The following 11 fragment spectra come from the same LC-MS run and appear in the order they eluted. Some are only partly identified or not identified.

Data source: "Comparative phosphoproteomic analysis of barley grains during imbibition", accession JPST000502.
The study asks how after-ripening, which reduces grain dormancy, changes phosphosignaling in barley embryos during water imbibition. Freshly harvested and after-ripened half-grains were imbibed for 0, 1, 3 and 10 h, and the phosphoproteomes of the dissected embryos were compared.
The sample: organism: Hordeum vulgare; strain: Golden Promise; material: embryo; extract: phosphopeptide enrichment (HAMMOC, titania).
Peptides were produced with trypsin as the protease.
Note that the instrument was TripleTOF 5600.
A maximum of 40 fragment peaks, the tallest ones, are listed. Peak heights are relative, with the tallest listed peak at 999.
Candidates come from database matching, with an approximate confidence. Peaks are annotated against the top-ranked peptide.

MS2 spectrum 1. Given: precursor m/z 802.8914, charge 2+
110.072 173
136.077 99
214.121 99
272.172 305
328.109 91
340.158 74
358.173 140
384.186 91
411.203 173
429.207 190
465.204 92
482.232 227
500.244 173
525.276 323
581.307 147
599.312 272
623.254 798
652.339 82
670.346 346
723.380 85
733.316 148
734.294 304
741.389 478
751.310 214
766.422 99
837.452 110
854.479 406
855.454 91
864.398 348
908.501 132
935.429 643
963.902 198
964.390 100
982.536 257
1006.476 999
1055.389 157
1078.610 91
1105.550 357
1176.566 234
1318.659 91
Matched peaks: [(272.172, "y2 +PR"), (623.254, "y5 +PSS[+79.9663]"), (751.310, "y6 +Q"), (864.398, "y7 +I"), (935.429, "y8 +A"), (1006.476, "y9 +A"), (1105.550, "y10 +V"), (1176.566, "y11 +A"), (1318.659, "y13 +AA"), (358.173, "b4"), (429.207, "b5 +A"), (500.244, "b6 +A"), (599.312, "b7 +V"), (670.346, "b8 +A"), (741.389, "b9 +A"), (854.479, "b10 +I"), (982.536, "b11 +Q"), (525.276, "y5-H3PO4"), (733.316, "y6-H2O"), (734.294, "y6-NH3"), (766.422, "y7-H3PO4"), (908.501, "y9-H3PO4"), (1078.610, "y11-H3PO4"), (340.158, "b4-H2O"), (411.203, "b5-H2O"), (482.232, "b6-H2O"), (581.307, "b7-H2O"), (652.339, "b8-H2O"), (723.380, "b9-H2O"), (837.452, "b10-NH3")]
Proposed peptides: {"ASQAAAVAAIQPSS[+79.9663]PR": "strong, 85%", "ASQAAAVAAIQPS[+79.9663]SPR": "very weak, 10%"}
Mods: phosphorylation on S14
Bond coverage: 10 of 15
Termini: one end was not made by the enzyme

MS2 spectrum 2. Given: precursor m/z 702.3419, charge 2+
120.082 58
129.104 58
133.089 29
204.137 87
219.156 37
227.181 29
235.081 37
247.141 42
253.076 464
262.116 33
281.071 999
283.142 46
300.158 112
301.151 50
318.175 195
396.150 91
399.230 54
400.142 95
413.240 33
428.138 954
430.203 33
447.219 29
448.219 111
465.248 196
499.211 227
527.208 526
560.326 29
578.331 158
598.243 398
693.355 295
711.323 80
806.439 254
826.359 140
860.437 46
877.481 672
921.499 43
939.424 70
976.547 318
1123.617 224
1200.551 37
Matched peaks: [(204.137, "y2 +GK"), (318.175, "y3 +N"), (465.248, "y4 +F"), (578.331, "y5 +I"), (693.355, "y6 +D"), (806.439, "y7 +I"), (877.481, "y8 +A"), (976.547, "y9 +V"), (1123.617, "y10 +F"), (281.071, "b2 +C[+39.9949]H"), (428.138, "b3 +F"), (527.208, "b4 +V"), (598.243, "b5 +A"), (711.323, "b6 +I"), (826.359, "b7 +D"), (1200.551, "b10 +IFN"), (129.104, "y1-H2O"), (301.151, "y3-NH3"), (448.219, "y4-NH3"), (253.076, "a2"), (400.142, "a3"), (499.211, "a4"), (300.158, "internal AID"), (413.240, "internal AIDI"), (120.082, "imm(F)")]
Proposed peptides: {"C[+39.9949]HFVAIDIFNGK": "weak, 55%", "C[+39.9949]HFVALDIFNGK": "very weak, 15%"}

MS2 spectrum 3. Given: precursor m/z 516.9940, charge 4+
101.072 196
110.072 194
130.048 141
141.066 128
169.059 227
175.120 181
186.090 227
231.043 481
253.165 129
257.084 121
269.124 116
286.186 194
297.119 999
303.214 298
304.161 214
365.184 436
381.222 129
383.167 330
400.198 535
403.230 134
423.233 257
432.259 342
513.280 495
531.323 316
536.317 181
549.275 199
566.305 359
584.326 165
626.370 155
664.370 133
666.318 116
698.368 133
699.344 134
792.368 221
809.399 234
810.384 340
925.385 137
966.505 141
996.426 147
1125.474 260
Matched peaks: [(303.214, "y2 +RK"), (432.259, "y3 +E"), (531.323, "y4 +V"), (1125.474, "y7 +ADC[+305.0682]"), (584.326, "b5"), (286.186, "y2-NH3"), (169.059, "b2-H2O"), (297.119, "b3-H2O"), (566.305, "b5-H2O"), (809.399, "b7-H2O"), (810.384, "b7-NH3"), (400.198, "internal RQD"), (513.280, "internal LRQD"), (101.072, "imm(Q)")]
Proposed peptides: {"EGQLRQDLADC[+305.0682]VERK": "weak, 40%"}

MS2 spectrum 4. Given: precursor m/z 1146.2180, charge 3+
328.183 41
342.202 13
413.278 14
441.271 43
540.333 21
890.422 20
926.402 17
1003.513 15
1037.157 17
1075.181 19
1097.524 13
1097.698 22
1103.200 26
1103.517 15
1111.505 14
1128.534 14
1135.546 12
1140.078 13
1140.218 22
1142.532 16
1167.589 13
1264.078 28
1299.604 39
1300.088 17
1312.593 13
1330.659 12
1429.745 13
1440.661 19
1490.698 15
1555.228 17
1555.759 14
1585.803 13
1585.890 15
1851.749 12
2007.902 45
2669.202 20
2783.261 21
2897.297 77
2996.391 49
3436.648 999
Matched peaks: [(890.422, "y7"), (1003.513, "y8 +I"), (926.402, "y13^2"), (2007.902, "y14 +R"), (1135.546, "y16^2 +YV"), (1264.078, "y18^2 +EQ"), (1299.604, "y19^2 +A"), (2669.202, "y20 +A"), (2783.261, "y21 +N"), (2897.297, "y22 +N"), (2996.391, "y23 +V"), (1555.228, "y24^2 +L"), (1037.157, "y24^3"), (328.183, "b3 +VDI"), (441.271, "b4 +L"), (540.333, "b5 +V"), (1167.589, "b11"), (1330.659, "b12 +Y"), (1429.745, "b13 +V"), (1585.803, "b14 +R"), (1440.661, "y22-NH3^2"), (413.278, "a4"), (1140.218, "p-H2O^3"), (3436.648, "p"), (342.202, "internal DIL")]
Proposed peptides: {"VDILVNNAAEQYVRPC[+305.0682]ITEITEQDLER": "moderate, 80%"}

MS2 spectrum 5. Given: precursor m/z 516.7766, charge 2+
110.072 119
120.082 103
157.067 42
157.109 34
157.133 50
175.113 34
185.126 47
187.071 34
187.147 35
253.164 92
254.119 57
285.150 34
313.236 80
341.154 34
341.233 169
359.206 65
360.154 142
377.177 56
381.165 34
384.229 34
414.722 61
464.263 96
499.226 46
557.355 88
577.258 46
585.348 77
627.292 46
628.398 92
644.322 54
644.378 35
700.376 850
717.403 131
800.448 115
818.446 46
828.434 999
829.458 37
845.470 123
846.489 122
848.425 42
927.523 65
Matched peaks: [(848.425, "y7"), (185.126, "b2 +AL"), (341.233, "b3 +R"), (585.348, "b5 +PF"), (700.376, "b6 +D"), (828.434, "b7 +Q"), (414.722, "b7^2"), (927.523, "b8 +V"), (464.263, "b8^2"), (577.258, "y5-H2O"), (157.133, "a2"), (313.236, "a3"), (557.355, "a5"), (360.154, "internal PFD"), (120.082, "imm(F)")]
Proposed peptides: {"ALRPFDQVS": "very strong, 98%"}
Mods: none
Bond coverage: 6 of 8
Termini: one end was not made by the enzyme

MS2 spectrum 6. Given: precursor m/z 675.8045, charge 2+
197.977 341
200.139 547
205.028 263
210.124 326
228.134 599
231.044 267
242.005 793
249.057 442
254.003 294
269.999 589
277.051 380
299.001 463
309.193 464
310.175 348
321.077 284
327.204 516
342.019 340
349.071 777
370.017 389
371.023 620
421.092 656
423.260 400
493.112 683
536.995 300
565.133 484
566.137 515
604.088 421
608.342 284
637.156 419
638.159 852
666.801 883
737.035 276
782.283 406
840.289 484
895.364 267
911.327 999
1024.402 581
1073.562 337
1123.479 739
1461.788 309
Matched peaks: [(840.289, "y5"), (911.327, "y6 +A"), (1024.402, "y7 +I"), (1123.479, "y8 +V"), (228.134, "b2 +QV"), (327.204, "b3 +V"), (210.124, "b2-H2O"), (309.193, "b3-H2O"), (310.175, "b3-NH3"), (423.260, "b4-NH3"), (608.342, "b6-H2O"), (200.139, "a2"), (666.801, "p-H2O^2")]
Proposed peptides: {"QVVIADC[+305.0682]GQL": "very weak, 35%"}

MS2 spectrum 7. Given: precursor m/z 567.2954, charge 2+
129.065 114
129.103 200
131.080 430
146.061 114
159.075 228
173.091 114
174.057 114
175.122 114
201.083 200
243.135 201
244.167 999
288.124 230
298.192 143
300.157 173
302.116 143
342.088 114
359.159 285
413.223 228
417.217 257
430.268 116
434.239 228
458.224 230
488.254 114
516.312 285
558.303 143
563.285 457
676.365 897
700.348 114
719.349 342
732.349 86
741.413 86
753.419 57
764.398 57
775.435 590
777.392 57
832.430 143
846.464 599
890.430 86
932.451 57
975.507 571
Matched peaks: [(244.167, "y2 +PK"), (434.239, "y3 +W[+3.9949]"), (563.285, "y4 +E"), (676.365, "y5 +L"), (775.435, "y6 +V"), (846.464, "y7 +A"), (975.507, "y8 +E"), (488.254, "y8^2"), (159.075, "b2 +SA"), (288.124, "b3 +E"), (359.159, "b4 +A"), (458.224, "b5 +V"), (700.348, "b7 +LE"), (890.430, "b8 +W[+3.9949]"), (129.103, "y1-H2O"), (417.217, "y3-NH3"), (131.080, "a2"), (243.135, "internal LE"), (300.157, "internal EAV")]
Proposed peptides: {"SAEAVLEW[+3.9949]PK": "strong, 90%"}
Mods: oxidation to kynurenine on W8
Bond coverage: 7 of 9

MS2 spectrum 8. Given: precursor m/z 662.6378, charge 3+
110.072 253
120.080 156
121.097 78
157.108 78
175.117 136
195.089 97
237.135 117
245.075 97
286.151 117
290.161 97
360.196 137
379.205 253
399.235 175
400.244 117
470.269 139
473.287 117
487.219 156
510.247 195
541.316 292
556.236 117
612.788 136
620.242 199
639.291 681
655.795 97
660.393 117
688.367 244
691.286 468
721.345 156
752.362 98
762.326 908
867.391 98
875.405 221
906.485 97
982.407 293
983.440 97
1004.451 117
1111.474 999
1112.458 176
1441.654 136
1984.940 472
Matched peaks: [(620.242, "y5"), (691.286, "y6 +A"), (762.326, "y7 +A"), (875.405, "y8 +I"), (1004.451, "y9 +E"), (195.089, "b2 +HG"), (379.205, "b4 +LA"), (510.247, "b5 +M"), (639.291, "b6 +E"), (752.362, "b7 +I"), (867.391, "b8 +D"), (1111.474, "b10 +DE"), (556.236, "b10^2"), (612.788, "b11^2 +I"), (487.219, "y4-H2O"), (290.161, "b3-H2O"), (245.075, "internal DE"), (110.072, "imm(H)")]
Proposed peptides: {"HGLAMEIDDEIAADENDK": "strong, 90%"}
Mods: none
Bond coverage: 11 of 17

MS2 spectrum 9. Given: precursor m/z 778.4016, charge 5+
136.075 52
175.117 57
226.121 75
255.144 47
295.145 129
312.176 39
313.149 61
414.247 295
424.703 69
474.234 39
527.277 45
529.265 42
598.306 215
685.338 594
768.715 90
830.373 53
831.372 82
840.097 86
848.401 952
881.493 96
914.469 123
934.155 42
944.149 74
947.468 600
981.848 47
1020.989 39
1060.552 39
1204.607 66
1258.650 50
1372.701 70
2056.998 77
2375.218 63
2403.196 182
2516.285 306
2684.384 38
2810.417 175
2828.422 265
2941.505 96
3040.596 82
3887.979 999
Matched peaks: [(175.117, "y1 +R"), (2828.422, "y27"), (2941.505, "y28 +I"), (947.468, "b8"), (474.234, "b8^2"), (1060.552, "b9 +I"), (1204.607, "y23-H2O^2"), (2810.417, "y27-H2O")]
Proposed peptides: {"IFEQRAAMIESGEGIDW[+3.9949]AVAEALAFAALIVEGNHVR": "very weak, 25%"}

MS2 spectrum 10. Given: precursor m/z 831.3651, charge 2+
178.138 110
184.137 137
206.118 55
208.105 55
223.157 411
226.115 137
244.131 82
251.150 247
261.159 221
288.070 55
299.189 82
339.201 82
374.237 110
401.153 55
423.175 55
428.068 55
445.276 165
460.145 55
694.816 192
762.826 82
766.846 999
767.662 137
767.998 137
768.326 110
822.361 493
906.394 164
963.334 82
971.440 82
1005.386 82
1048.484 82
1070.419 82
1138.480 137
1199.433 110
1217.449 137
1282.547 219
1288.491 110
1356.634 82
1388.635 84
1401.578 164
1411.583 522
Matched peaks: [(261.159, "y2 +NK"), (374.237, "y3 +L"), (445.276, "y4 +A"), (1411.583, "y11"), (762.826, "y12^2 +I"), (251.150, "b2 +HI"), (1217.449, "b9"), (1288.491, "b10 +A"), (1401.578, "b11 +L"), (244.131, "y2-NH3"), (1199.433, "b9-H2O"), (223.157, "a2"), (822.361, "p-H2O^2")]
Proposed peptides: {"HIGGC[+305.0682]DDTLALNK": "very weak, 30%", "HIGGC[+305.0682]DDTIALNK": "very weak, 10%"}

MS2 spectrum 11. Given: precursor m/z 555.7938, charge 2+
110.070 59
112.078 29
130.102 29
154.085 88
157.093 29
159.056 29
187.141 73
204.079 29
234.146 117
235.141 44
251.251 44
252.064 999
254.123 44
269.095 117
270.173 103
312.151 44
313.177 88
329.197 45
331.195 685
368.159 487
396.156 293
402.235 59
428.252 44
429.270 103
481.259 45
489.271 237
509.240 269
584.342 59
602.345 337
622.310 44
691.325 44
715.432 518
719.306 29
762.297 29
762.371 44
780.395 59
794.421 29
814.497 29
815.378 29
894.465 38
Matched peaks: no ion series assigned
Proposed peptides: not identified